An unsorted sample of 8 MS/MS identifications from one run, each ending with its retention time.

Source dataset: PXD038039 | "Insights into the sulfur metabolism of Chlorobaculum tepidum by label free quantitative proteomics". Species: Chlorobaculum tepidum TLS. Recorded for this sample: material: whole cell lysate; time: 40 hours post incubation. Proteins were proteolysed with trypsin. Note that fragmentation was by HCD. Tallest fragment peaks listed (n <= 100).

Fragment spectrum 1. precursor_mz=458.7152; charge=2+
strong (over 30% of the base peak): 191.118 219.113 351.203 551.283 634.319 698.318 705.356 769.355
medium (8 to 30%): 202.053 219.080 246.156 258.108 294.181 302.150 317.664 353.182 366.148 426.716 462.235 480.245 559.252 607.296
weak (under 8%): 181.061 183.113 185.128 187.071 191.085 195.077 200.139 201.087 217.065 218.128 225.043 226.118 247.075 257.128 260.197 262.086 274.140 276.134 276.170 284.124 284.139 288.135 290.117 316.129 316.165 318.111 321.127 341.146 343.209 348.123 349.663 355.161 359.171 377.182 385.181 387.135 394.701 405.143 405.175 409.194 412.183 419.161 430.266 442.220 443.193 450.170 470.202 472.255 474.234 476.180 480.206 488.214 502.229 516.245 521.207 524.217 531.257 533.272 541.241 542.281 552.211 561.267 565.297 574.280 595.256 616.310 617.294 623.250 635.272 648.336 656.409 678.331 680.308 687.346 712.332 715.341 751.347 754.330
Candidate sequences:
1. FAM[Oxidation]AEGFK (99%)
What each peak is: int EG 187.07, int AM[Oxidation]-CO 191.09, a2 191.12, int AE 201.09, int AM[Oxidation] 219.08, b2 219.11, int AEG 258.11, y2-H2O 276.17, int AM[Oxidation]A 290.12, y2 294.18, b3-CH4SO 302.15, y6-CH4SO^2 317.66, y6-NH3^2 341.15, int M[Oxidation]AE 348.12, y6^2 349.66, y3 351.20, y7-CH4SO^2 353.18, b3 366.15, y7^2 385.18, int M[Oxidation]AEG 405.14, int AEGF 405.18, int AM[Oxidation]AE 419.16, prec-CH4SO^2 426.72, y4-H2O 462.24, y4 480.25, b5-CH4SO 502.23, y5-H2O 533.27, y5 551.28, b6-CH4SO 559.25, a6 595.26, b6 623.25, y6-CH4SO 634.32, y6-H2O 680.31, y6 698.32, y7-CH4SO 705.36, y7-H2O 751.35, y7 769.36
Elution time: 61.9 minutes

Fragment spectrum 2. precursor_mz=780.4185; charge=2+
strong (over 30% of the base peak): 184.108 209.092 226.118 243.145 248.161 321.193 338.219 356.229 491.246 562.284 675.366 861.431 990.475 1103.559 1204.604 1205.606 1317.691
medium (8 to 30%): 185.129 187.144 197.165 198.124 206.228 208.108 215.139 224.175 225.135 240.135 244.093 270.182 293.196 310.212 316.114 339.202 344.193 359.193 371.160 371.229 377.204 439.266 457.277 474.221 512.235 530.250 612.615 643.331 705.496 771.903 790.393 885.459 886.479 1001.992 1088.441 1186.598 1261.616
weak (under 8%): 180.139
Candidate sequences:
1. NKLTIEADIANETK (99%)
What each peak is: int IA 185.13, int LT-CO 187.14, int LT 215.14, b2-H2O 225.14, b2-NH3 226.12, b2 243.15, int NE 244.09, y2 248.16, int EAD 316.11, b3-H2O 338.22, b3-NH3 339.20, b3 356.23, y3-H2O 359.19, y3 377.20, b4-H2O 439.27, b4 457.28, y4-NH3 474.22, y4 491.25, y5 562.28, y6 675.37, prec-NH3^2 771.90, y7 790.39, y8 861.43, y9 990.48, y10 1103.56, y11-H2O 1186.60, y11 1204.60, y11 iso1 1205.61, y12 1317.69
Elution time: 92.8 minutes

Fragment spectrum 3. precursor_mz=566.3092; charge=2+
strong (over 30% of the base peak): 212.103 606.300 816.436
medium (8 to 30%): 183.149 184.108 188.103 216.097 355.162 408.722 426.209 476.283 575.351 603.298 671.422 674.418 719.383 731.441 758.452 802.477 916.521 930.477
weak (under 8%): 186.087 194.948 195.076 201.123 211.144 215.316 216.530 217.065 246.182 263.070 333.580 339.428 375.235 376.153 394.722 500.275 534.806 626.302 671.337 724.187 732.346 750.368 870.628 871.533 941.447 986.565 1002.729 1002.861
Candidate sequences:
1. NTNAGVVTSIR (99%)
What each peak is: a2 188.10, b2 216.10, y3 375.24, y4 476.28, y5 575.35, y6 674.42, y7 731.44, y8 802.48, y9 916.52
Elution time: 64.5 minutes

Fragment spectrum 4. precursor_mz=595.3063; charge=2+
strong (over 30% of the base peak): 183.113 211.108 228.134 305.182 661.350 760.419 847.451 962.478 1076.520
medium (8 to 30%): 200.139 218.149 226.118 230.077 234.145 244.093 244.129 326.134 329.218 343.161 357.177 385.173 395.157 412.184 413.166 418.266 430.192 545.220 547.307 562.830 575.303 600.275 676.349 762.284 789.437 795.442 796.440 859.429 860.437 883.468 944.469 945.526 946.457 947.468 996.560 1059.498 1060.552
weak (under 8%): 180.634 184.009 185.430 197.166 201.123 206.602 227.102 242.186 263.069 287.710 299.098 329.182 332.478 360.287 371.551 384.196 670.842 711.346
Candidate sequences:
1. LNDSVNELASK (99%)
What each peak is: a2 200.14, b2-NH3 211.11, b2 228.13, int ND 230.08, y2 234.15, int NE 244.09, y3 305.18, b3-NH3 326.13, b3 343.16, int NEL 357.18, b4-H2O 412.18, b4-NH3 413.17, y4 418.27, b4 430.19, y5 547.31, y6 661.35, y7 760.42, y8 847.45, y9-H2O 944.47, y9 962.48, y10-NH3 1059.50, y10 1076.52
Elution time: 64.7 minutes

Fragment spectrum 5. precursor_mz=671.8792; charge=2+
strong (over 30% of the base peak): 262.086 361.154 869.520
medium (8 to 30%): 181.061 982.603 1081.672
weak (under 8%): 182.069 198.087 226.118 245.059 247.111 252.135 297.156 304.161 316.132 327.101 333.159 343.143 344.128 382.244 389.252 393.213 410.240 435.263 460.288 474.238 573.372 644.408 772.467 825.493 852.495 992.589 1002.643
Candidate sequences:
1. NM[Oxidation]VLPQALATLR (99%)
What each peak is: b2-CH4SO 198.09, int PQ 226.12, b2-NH3 245.06, int M[Oxidation]V 247.11, b2 262.09, b3-CH4SO 297.16, a3 333.16, b3-H2O 343.14, b3-NH3 344.13, b3 361.15, y3 389.25, b4-CH4SO 410.24, y8^2 435.26, y4 460.29, b4 474.24, y5 573.37, y6 644.41, y7 772.47, y8-NH3 852.50, y8 869.52, y9 982.60, y10 1081.67
Elution time: 126.8 minutes

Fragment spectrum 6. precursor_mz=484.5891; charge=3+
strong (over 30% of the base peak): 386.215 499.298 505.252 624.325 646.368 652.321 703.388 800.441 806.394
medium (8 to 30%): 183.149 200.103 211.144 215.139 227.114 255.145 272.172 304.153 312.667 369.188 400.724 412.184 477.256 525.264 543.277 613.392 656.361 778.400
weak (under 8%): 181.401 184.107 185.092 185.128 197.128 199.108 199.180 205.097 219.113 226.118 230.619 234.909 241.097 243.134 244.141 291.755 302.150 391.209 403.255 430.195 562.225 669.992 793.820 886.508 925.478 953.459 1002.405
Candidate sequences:
1. SRFNFPGFINPR (99%)
What each peak is: int GF 205.10, b2-NH3 227.11, b2 244.14, y2-NH3 255.15, y2 272.17, int FPG 302.15, y3-NH3 369.19, y3 386.22, b3 391.21, y7^2 400.72, a4 477.26, y4 499.30, b4 505.25, b9-NH3^2 525.26, a5 624.33, y5 646.37, b5 652.32, y6 703.39, a7 778.40, y7 800.44, b7 806.39, b8 953.46
Elution time: 138.3 minutes

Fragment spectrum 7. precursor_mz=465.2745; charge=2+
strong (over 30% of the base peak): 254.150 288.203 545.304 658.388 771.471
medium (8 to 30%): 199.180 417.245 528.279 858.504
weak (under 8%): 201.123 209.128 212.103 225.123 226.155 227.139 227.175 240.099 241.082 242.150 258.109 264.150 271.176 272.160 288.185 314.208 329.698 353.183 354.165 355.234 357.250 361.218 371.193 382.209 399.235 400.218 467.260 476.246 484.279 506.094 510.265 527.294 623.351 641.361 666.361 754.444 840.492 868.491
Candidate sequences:
1. ASLLQELR (99%)
What each peak is: int LL-CO 199.18, int SL 201.12, int LL 227.18, int QE-H2O 240.10, int LQ 242.15, b3-H2O 254.15, int QE 258.11, y4-H2O^2 264.15, y2-NH3 271.18, b3 272.16, y2 288.20, int SLL 314.21, y5^2 329.70, int LQE-H2O 353.18, int LLQ 355.23, int LQE 371.19, y3-H2O 399.24, y3-NH3 400.22, y3 417.25, int LLQE 484.28, y4-H2O 527.29, y4-NH3 528.28, y4 545.30, y5-NH3 641.36, y5 658.39, y6-NH3 754.44, y6 771.47, y7-H2O 840.49, y7 858.50
Elution time: 110.2 minutes

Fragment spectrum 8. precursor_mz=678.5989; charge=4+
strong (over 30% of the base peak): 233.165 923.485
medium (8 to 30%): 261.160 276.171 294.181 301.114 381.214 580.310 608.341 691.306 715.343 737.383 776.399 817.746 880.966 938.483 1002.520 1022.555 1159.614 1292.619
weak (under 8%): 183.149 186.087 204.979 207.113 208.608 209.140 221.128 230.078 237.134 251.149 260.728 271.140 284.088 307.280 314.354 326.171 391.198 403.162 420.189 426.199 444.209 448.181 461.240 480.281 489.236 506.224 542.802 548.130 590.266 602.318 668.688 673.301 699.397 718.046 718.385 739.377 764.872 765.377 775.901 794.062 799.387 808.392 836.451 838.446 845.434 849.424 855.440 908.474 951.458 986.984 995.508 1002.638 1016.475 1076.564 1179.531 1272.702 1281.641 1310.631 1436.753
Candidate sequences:
1. FIANDFKDPLDYLHVSVEGAVSFK (99%)
What each peak is: int AN 186.09, int HV-CO 209.14, int ND 230.08, a2 233.17, int HV 237.13, int LH 251.15, b2 261.16, y2-H2O 276.17, y2 294.18, int AND 301.11, int DPL 326.17, y3 381.21, int DFK 391.20, int ANDF 448.18, y4 480.28, int PLDY 489.24, int DFKD 506.22, y11^2 580.31, int PLDYL 602.32, y6 608.34, y18^3 668.69, b6-NH3 691.31, y13^2 718.39, y7 737.38, int PLDYLH 739.38, y14^2 775.90, y21^3 794.06, y22^3 817.75, y8 836.45, y23^3 855.44, y16^2 880.97, y9 923.49, b8 951.46, y18^2 1002.52, y10 1022.56, y11 1159.61, y12 1272.70
Elution time: 175.4 minutes